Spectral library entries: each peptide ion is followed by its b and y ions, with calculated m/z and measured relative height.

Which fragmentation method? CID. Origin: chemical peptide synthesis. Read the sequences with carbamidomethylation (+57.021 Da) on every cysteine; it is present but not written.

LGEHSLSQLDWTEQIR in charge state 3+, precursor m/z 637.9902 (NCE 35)
"288.203","170" (y(2))|"300.155","10" (b(3))|"323.680","60" (y(5)^2+)|"362.685","20" (b(7)^2+)|"416.262","579" (y(3))|"426.714","160" (b(8)^2+)
"437.214","40" (b(4))|"474.233","300" (y(7)^2+)|"483.256","270" (b(9)^2+)|"524.246","40" (b(5))|"530.775","160" (y(8)^2+)|"540.770","939" (b(10)^2+)
"545.304","829" (y(4))|"594.804","90" (y(9)^2+)|"646.352","999" (y(5))|"684.333","649" (b(12)^2+)|"724.362","60" (b(7))|"738.378","30" (y(12)^2+)
"748.854","240" (b(13)^2+)|"806.908","10" (y(13)^2+)|"812.884","420" (b(14)^2+)|"832.431","719" (y(6))|"852.421","360" (b(8))|"869.426","729" (b(15)^2+)
"871.429","20" (y(14)^2+)|"947.458","569" (y(7))|"965.505","230" (b(9))|"1060.542","90" (y(8))|"1080.532","360" (b(10))|"1266.611","20" (b(11))

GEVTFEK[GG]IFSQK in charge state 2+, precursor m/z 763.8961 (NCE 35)
"275.171","70" (y(2))|"286.140","60" (b(3))|"362.203","809" (y(3))|"387.187","170" (b(4))|"497.272","30" (y(7)^2+)|"509.272","949" (y(4))
"509.764","160" (b(8)^2+)|"534.256","90" (b(5))|"570.806","190" (y(8)^2+)|"583.298","20" (b(9)^2+)|"621.330","939" (y(9)^2+)|"622.356","569" (y(5))
"626.814","30" (b(10)^2+)|"663.298","110" (b(6))|"670.864","629" (y(10)^2+)|"690.843","50" (b(11)^2+)|"735.385","110" (y(11)^2+)|"864.494","529" (y(6))
"905.436","300" (b(7))|"993.536","869" (y(7))|"1018.520","649" (b(8))|"1140.605","649" (y(8))|"1165.589","999" (b(9))|"1241.652","380" (y(9))
"1252.621","140" (b(10))|"1340.721","10" (y(10))|"1380.679","230" (b(11))

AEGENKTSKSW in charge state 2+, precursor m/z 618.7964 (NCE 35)
"201.087","70" (b(2))|"205.097","90" (y(1))|"258.108","30" (b(3))|"292.129","330" (y(2))|"368.703","20" (y(6)^2+)|"387.151","40" (b(4))
"420.224","70" (y(3))|"425.725","60" (y(7)^2+)|"473.235","80" (b(9)^2+)|"490.246","40" (y(8)^2+)|"501.194","60" (b(5))|"507.256","190" (y(4))
"516.751","639" (b(10)^2+)|"518.757","999" (y(9)^2+)|"583.278","120" (y(10)^2+)|"608.304","130" (y(5))|"629.289","50" (b(6))|"730.337","100" (b(7))
"736.399","90" (y(6))|"817.369","120" (b(8))|"850.442","210" (y(7))|"945.464","490" (b(9))|"979.484","20" (y(8))|"1032.496","40" (b(10))
"1036.506","150" (y(9))

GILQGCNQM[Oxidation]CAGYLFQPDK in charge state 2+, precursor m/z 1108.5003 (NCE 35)
"359.193","529" (y(3))|"412.255","29" (b(4))|"469.277","132" (b(5))|"487.251","235" (y(4))|"599.782","29" (y(10)^2+)|"629.308","29" (b(6))
"634.320","323" (y(5))|"743.350","59" (b(7))|"747.404","588" (y(6))|"794.350","44" (y(13)^2+)|"871.409","147" (b(8))|"874.365","29" (y(14)^2+)
"902.876","73" (y(15)^2+)|"910.467","147" (y(7))|"967.488","999" (y(8))|"1018.444","73" (b(9))|"1023.448","764" (y(17)^2+)|"1038.526","220" (y(9))
"1079.990","44" (y(18)^2+)|"1178.475","103" (b(10))|"1198.556","235" (y(10))|"1249.512","103" (b(11))|"1306.534","88" (b(12))|"1345.592","323" (y(11))
"1469.597","220" (b(13))|"1473.650","103" (y(12))|"1582.681","206" (b(14))|"1587.693","147" (y(13))|"1729.750","235" (b(15))|"1747.724","88" (y(14))
"1804.745","162" (y(15))|"1857.808","573" (b(16))|"1932.804","15" (y(16))

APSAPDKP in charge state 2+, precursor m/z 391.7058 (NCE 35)
"116.071","60" (y(1))|"169.097","260" (b(2))|"228.626","170" (y(4)^2+)|"244.166","80" (y(2))|"256.129","80" (b(3))|"307.661","70" (y(6)^2+)
"327.166","250" (b(4))|"334.174","60" (b(7)^2+)|"356.187","999" (y(7)^2+)|"359.193","60" (y(3))|"456.245","529" (y(4))|"527.282","170" (y(5))
"539.246","220" (b(6))|"614.314","460" (y(6))|"667.341","330" (b(7))|"711.367","20" (y(7))

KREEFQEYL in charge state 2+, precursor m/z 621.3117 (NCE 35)
"285.203","40" (b(2))|"295.165","220" (y(2))|"345.682","20" (b(5)^2+)|"409.711","50" (b(6)^2+)|"414.246","40" (b(3))|"424.208","20" (y(3))
"474.233","260" (b(7)^2+)|"543.289","140" (b(4))|"552.266","20" (y(4))|"555.764","999" (b(8)^2+)|"557.264","60" (y(8)^2+)|"690.357","110" (b(5))
"699.335","30" (y(5))|"818.416","220" (b(6))|"947.458","420" (b(7))|"1110.521","30" (b(8))|"1113.521","40" (y(8))

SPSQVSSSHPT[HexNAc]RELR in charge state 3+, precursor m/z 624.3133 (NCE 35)
"185.092","30" (b(2))|"272.124","30" (b(3))|"288.203","200" (y(2))|"400.183","80" (b(4))|"487.767","170" (y(6)^2+)|"499.251","140" (b(5))
"556.296","579" (y(7)^2+)|"573.347","10" (y(4))|"586.283","20" (b(6))|"599.812","90" (y(8)^2+)|"643.328","70" (y(9)^2+)|"673.315","10" (b(7))
"686.844","619" (y(10)^2+)|"727.847","30" (b(12)^2+)|"736.379","999" (y(11)^2+)|"792.368","280" (b(13)^2+)|"800.408","230" (y(12)^2+)|"843.924","919" (y(13)^2+)
"848.910","30" (b(14)^2+)|"892.450","30" (y(14)^2+)|"897.406","20" (b(9))

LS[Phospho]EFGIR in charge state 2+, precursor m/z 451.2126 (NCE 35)
"175.119","629" (y(1))|"246.650","140" (y(4)^2+)|"281.090","350" (b(2))|"288.203","330" (y(2))|"311.171","150" (y(5)^2+)|"345.224","999" (y(3))
"394.671","769" (y(6)^2+)|"410.132","270" (b(3))|"492.293","649" (y(4))|"557.201","240" (b(4))|"614.222","120" (b(5))|"621.336","789" (y(5))
"727.306","190" (b(6))|"788.334","330" (y(6))